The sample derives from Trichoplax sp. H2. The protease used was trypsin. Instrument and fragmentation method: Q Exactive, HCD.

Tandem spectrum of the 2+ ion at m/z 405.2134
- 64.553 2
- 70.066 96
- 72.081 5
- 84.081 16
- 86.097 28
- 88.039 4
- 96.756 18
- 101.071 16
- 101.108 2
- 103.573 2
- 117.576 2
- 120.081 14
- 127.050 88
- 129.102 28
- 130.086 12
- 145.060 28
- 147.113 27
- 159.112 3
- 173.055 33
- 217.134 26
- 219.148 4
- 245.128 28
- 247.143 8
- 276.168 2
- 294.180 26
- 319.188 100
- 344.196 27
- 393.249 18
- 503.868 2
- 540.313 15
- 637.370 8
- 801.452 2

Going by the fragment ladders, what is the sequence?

Precursor at m/z 405.2134 and 2+, hence neutral mass 808.412 Da.

The y series goes from the C-terminus, and its starting value is water plus a proton (19.018):
y1 147.113: +128.095 = K
y2 294.180: +147.067 = F
y3 393.249: +99.069 = V
y4 540.313: +147.064 = F
y5 637.370: +97.057 = P
Whole peptide (MH+) minus the last y ion: 172.05 = possibly D + G (order not shown)

So far the sequence reads <gap 172.05>PFVFK, with masses in place of the unread parts.

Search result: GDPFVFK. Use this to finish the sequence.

172.05 = GD (calculated 172.048)
Its calculated mass is 808.412 Da, and the precursor gives 808.412.

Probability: 99%
Fragment annotation:
* 319.188 = y5++
* 70.066 = imm. P
* 173.055 = b2+
* 129.102 = y1-H2O+
* 145.060 = a2+
* 245.128 = internal PF
* 344.196 = internal PFV
* 147.113 = y1+
* 294.180 = y2+
* 217.134 = internal PF-CO
* 393.249 = y3+
* 84.081 = imm. K-NH3
* 540.313 = y4+
* 120.081 = imm. F
* 130.086 = y1-NH3+
* 637.370 = y5+
* 247.143 = internal FV
* 72.081 = imm. V
* 88.039 = imm. D
* 219.148 = internal FV-CO
* 276.168 = y2-H2O+
* 101.108 = imm. K